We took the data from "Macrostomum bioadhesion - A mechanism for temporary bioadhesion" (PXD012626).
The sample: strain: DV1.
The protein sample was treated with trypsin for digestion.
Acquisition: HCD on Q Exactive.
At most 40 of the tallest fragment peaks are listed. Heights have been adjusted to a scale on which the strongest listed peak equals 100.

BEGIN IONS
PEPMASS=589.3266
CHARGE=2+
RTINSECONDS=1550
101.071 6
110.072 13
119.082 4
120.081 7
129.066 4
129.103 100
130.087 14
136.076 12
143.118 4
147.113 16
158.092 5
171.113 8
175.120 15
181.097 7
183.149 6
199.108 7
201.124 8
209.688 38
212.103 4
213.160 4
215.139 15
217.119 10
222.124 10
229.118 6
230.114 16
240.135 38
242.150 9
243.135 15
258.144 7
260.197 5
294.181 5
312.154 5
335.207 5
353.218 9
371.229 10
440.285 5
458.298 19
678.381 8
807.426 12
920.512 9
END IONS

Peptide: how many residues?
Number of residues: 10.

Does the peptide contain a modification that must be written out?
Nope.

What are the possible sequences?
EKIEGYPTIK [secure]

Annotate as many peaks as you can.
129.103 [y1-H2O]; 130.087 [y1-NH3]; 136.076 [immonium Y]; 147.113 [y1]; 240.135 [b2-H2O]; 258.144 [b2]; 260.197 [y2]; 353.218 [b3-H2O]; 371.229 [b3]; 440.285 [y4-H2O]; 458.298 [y4]; 678.381 [y6]; 807.426 [y7]; 920.512 [y8]